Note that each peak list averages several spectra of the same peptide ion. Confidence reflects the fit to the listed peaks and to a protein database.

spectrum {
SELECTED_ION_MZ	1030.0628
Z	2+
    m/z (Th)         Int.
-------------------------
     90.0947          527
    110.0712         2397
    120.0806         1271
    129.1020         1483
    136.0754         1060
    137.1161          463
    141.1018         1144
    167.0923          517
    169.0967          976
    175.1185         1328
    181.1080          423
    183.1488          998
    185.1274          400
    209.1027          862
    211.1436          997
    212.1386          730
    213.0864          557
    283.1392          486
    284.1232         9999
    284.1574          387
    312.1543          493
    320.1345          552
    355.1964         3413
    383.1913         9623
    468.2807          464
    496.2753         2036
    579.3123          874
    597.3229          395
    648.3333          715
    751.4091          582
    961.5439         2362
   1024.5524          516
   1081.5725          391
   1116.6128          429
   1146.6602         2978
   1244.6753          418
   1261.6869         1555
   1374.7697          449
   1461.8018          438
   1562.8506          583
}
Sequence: AGDVITS[Acetyl]LNGKPISSFAALR [60%] or something unlisted [40%]
Annotation: 120.0806 imm F; 175.1185 y1; 751.4091 y7; 961.5439 y9; 1081.5725 b11-NH3; 1146.6602 y11

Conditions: Organism of origin: Escherichia coli. Fragmented using HCD.